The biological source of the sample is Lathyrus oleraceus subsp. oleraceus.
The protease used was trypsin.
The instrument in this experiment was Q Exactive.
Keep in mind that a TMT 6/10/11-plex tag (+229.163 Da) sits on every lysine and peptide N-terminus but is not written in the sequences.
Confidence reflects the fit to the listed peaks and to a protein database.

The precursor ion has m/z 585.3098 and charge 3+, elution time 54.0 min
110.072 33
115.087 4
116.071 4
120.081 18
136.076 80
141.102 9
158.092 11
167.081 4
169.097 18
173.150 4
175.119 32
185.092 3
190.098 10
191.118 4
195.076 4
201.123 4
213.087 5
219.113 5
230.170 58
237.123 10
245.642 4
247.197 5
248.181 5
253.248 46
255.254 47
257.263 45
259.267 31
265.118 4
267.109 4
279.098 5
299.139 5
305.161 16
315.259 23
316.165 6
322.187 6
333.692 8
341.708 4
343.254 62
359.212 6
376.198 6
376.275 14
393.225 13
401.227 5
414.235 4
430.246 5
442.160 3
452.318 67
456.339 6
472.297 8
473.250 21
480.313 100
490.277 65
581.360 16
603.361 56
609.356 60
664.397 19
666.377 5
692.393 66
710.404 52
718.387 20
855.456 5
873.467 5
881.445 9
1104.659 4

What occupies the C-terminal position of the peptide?
Arginine (R).

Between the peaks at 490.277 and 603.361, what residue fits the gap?
Observed 113.084, residue mass 113.084, matched to leucine or isoleucine (L/I).

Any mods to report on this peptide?
No.

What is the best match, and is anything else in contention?
LHETYYDIPAFR - 99%

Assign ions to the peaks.
480.313: b2 | 136.076: imm Y | 452.318: a2 | 692.393: b4-H2O | 490.277: y4 | 343.254: b1 | 609.356: b3 | 230.170: tag ion | 603.361: y5 | 710.404: b4 | 110.072: imm H | 175.119: y1 | 315.259: a1 | 473.250: y4-NH3 | 718.387: y6 | 169.097: internal-PA | 120.081: imm F | 581.360: a3 | 305.161: y2-NH3 | 393.225: y3 | 158.092: y1-NH3 | 237.123: internal-TY-CO | 881.445: y7 | 141.102: internal-PA-CO | 316.165: internal-PAF | 376.198: y3-NH3 | 322.187: y2 | 873.467: b5 | 279.098: internal-YD | 855.456: b5-H2O | 219.113: internal-AF | 267.109: internal-HE | 245.642: y4(2+) | 191.118: internal-AF-CO | 265.118: internal-TY | 442.160: internal-YYD

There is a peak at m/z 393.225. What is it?
m/z 393.225 is y3: the last 3 residues (AFR), charge 1+.

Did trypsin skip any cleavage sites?
No.

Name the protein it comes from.
glutathione transferase (KIW84_040046, A0A9D4X606, Pisum sativum), residues 245 to 256.

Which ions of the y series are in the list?
y1, y2, y3, y4, y5, y6 and y7.